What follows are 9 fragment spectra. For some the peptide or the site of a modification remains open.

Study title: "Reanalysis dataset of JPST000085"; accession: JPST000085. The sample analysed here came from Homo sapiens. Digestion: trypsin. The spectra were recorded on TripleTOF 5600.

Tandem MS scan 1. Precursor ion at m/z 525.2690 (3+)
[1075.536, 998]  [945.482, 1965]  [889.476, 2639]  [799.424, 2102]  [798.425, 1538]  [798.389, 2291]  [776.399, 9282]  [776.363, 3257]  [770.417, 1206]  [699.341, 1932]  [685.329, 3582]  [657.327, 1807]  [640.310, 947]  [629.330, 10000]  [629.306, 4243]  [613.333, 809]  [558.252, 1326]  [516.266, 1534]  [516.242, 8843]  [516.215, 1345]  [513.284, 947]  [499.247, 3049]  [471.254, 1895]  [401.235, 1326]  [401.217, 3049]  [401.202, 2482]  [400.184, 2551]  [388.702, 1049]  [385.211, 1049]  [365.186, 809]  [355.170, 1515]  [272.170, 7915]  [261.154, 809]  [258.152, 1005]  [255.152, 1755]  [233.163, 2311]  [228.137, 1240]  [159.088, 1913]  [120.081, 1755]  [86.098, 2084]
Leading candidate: VGDQVWLFIDEPR
Reliability: firm, 99%
Not ruled out: none in contention
Molecular formula: C73H108N18O21 | Error: -5.4 ppm | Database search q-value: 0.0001
Fragment ions: y_5 629.330; y_6 776.399; y_4 516.242; y_2 272.170; b_6 685.329; y_3 401.217; b_5 499.247; y_7 889.476; b_4 400.184; Imm-L/I 86.098; b_8 945.482; a_5 471.254; Imm-F 120.081; b_7 798.425; a_7 770.417; y_6^2 388.702; y_8 1075.536

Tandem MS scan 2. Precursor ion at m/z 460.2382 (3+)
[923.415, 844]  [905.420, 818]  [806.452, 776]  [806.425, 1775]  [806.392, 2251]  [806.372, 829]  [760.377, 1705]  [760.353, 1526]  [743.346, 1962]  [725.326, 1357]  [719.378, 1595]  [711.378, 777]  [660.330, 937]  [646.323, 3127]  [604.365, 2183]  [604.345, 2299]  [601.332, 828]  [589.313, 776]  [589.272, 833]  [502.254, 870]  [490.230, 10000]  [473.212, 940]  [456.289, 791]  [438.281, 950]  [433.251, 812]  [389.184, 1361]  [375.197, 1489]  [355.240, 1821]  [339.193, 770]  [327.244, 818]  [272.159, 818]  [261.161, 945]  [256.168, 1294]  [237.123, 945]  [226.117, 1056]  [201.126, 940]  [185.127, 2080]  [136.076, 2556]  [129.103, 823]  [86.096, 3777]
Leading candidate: LAAVTYNGVDNNK
Reliability: firm, 99%
Not ruled out: none in contention
Molecular formula: C59H95N17O21 | Error: +2.8 ppm | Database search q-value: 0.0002
Fragment ions: y_4 490.230; Imm-L/I 86.096; y_6 646.323; Imm-Y 136.076; b_2 185.127; y_7-17 743.346; b_4 355.240; y_7 760.353; y_3 375.197; b_3 256.168; b_5-18 438.281; y_2 261.161; internal VT 201.126; y_4-17 473.212; y_8 923.415; y_11-17^2 589.272; b_6-18 601.332; y_1-18 129.103; a_4 327.244; y_8-18 905.420; b_5 456.289

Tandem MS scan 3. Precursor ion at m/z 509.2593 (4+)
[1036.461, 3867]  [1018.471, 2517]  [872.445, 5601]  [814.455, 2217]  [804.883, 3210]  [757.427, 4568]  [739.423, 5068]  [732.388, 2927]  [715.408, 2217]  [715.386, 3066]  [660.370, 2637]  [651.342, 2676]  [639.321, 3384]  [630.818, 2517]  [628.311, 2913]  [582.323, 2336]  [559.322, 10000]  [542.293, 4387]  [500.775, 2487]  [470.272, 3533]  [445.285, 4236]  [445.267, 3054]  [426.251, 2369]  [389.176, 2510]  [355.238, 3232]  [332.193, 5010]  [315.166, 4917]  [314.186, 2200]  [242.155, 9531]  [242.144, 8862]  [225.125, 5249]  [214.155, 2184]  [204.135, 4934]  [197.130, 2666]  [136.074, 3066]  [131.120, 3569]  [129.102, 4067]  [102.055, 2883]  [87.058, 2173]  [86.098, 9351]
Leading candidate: LQIASDENYKDPTNLQGK
Reliability: firm, 99%
Not ruled out: none in contention
Molecular formula: C87H140N24O32 | Error: +0.8 ppm | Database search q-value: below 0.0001
Fragment ions: y_5 559.322; b_2 242.155; Imm-L/I 86.098; y_8 872.445; b_2-17 225.125; y_7-18 739.423; y_3 332.193; y_2 204.135; y_3-17 315.166; y_7 757.427; y_5-17 542.293; y_4 445.285; y_1-18 129.102; y_11^2 639.321; b_3 355.238; y_14^2 804.883; Imm-Y 136.074; Imm-E 102.055; y_6 660.370; y_11-17^2 630.818; y_9^2 500.775; y_3-18 314.186; a_2 214.155

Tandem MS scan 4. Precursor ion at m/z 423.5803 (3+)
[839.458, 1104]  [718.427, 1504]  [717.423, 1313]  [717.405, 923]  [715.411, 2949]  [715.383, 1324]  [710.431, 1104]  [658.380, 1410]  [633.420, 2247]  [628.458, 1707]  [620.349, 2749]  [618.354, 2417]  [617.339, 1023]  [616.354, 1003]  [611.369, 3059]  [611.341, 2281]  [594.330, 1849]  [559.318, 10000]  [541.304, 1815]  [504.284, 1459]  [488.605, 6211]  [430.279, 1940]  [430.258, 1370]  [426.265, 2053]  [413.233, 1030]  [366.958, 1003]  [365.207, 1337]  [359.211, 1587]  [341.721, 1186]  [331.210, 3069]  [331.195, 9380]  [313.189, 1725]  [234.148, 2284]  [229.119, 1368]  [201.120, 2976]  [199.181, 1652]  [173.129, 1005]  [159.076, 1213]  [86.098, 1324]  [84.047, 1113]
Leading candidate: LLQAQGVEVPSK
Reliability: firm, 99%
Not ruled out: none in contention
Molecular formula: C56H97N15O18 | Error: +4.3 ppm | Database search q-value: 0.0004
Fragment ions: y_5 559.318; y_3 331.195; y_7 715.411; y_2 234.148; b_6 611.341; b_4 426.265; b_6-17 594.330; y_5-18 541.304; y_3-18 313.189; a_2 199.181; y_6 658.380; y_4 430.258; internal VE 229.119; Imm-L/I 86.098; b_7 710.431; b_8 839.458; y_4-17 413.233

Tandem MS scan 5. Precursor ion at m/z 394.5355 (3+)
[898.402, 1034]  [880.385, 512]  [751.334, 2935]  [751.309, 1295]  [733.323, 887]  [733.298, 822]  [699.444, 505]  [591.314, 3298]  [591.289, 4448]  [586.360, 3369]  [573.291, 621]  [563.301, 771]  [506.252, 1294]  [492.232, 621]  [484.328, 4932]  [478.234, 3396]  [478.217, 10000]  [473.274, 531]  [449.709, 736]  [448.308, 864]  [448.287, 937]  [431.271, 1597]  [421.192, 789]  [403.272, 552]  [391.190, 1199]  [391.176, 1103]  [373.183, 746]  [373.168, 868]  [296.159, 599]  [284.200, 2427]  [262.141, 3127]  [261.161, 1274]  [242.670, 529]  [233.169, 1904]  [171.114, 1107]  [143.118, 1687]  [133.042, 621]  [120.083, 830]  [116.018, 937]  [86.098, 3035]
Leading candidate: AVLFC(+57.02)LSEDK
Reliability: firm, 99%
Not ruled out: none in contention
Molecular formula: C52H84N12O17S | Error: +4.1 ppm | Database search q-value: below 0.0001
Fragment ions: y_4 478.217; b_5 591.289; y_2 262.141; Imm-L/I 86.098; y_6 751.334; b_3 284.200; a_2 143.118; b_4 431.271; y_8^2 506.252; internal LF 261.161; b_2 171.114; y_3 391.176; y_7 898.402; y_6-18 733.323; y_3-18 373.168; Imm-F 120.083; internal LFC(+57.02) 421.192; a_5 563.301; y_7^2 449.709; b_5-18 573.291; Imm-C(cam) 133.042; y_5^2 296.159; a_4 403.272; y_7-18 880.385

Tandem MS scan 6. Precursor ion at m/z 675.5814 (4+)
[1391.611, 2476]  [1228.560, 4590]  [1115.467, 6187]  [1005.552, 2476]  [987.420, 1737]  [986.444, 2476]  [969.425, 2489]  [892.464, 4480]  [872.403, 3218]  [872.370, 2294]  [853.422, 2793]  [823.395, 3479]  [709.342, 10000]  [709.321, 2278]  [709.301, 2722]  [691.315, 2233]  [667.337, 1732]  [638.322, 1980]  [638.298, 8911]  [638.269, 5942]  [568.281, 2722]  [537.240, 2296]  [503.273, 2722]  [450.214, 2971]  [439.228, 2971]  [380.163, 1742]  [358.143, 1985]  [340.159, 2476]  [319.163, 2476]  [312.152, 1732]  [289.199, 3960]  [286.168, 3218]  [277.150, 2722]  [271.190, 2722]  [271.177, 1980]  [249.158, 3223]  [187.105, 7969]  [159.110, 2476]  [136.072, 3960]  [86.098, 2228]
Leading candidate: SVVPGGGAVEAALSIYLENYATSMGSR
Reliability: good, 90%
Not ruled out: none in contention
Molecular formula: C117H187N31O40S | Error: -11.4 ppm | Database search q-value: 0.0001
Fragment ions: y_6 638.298; b_2 187.105; y_10 1115.467; y_11 1228.560; Imm-Y 136.072; y_8 872.403; internal PGGGAV 439.228; y_4 450.214; b_10 853.422; y_9-17 969.425; a_2 159.110; internal PGGGA 340.159; y_9 986.444; y_12 1391.611; y_5 537.240; y_7 709.321; y_7-18 691.315; Imm-L/I 86.098

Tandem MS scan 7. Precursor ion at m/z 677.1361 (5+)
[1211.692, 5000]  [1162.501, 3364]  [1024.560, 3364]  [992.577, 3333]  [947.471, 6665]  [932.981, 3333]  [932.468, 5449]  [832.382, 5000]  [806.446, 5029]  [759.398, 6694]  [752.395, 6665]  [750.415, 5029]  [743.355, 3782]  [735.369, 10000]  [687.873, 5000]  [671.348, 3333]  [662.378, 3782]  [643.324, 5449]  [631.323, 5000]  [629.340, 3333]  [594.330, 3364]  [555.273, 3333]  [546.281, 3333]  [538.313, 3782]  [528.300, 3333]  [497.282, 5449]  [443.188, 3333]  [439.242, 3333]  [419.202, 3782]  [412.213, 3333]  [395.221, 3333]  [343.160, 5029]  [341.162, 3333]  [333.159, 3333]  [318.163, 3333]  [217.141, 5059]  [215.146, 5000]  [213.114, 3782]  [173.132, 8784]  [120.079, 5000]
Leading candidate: SLSLNPFLWSPFESLC(+57.02)EIGEKPDPDQTFK
Reliability: tentative, 60%
Not ruled out: none of these, tentative, 40%
Fragment ions: y_6 735.369; a_2 173.132; b_7 759.398; Imm-F 120.079; internal PFLWS 631.323; y_14^2 832.382; y_13-18^2 743.355; b_6-18 594.330

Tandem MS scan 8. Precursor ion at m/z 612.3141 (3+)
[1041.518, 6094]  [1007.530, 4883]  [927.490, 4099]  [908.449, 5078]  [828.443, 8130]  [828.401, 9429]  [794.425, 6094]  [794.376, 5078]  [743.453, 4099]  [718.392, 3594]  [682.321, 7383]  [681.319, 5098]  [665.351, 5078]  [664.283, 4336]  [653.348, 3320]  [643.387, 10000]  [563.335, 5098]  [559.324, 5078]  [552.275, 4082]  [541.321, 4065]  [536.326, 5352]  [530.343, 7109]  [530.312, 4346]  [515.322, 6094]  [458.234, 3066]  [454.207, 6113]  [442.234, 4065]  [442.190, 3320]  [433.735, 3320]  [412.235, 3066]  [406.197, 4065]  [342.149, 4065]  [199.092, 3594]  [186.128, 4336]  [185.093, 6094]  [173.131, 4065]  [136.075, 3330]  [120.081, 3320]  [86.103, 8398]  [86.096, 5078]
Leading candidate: NPPSGDLLNVYELFEK
Reliability: good, 90%
Not ruled out: none in contention
Molecular formula: C84H127N19O27 | Error: +3.0 ppm | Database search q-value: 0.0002
Fragment ions: y_6 828.401; y_8 1041.518; b_7 681.319; Imm-L/I 86.096; y_5 665.351; b_9 908.449; b_10 1007.530; b_7-17 664.283; y_7 927.490; y_3-17 406.197; Imm-Y 136.075; Imm-F 120.081

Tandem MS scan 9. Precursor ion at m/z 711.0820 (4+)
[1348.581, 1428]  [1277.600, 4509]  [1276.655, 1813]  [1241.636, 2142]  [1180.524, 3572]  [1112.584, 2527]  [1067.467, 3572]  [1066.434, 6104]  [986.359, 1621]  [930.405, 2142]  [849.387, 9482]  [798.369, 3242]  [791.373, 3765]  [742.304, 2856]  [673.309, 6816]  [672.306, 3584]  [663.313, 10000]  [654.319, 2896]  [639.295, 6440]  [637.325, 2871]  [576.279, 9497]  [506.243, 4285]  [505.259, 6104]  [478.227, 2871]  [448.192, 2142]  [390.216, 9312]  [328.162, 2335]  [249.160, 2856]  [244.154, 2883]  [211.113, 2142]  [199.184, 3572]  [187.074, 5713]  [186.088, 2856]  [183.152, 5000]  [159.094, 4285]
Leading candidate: (-17.03)-QLGENFSGIYC(+57.02)SLLPLGC(+57.02)WSADSQR
Reliability: good, 90%
Not ruled out: none in contention
Molecular formula: C124H185N33O40S2 | Error: +3.2 ppm | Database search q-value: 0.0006
Fragment ions: y_6 663.313; y_5 576.279; y_7 849.387; y_3 390.216; y_9 1066.434; Imm-W 159.094; b_6 672.306; b_7-17 742.304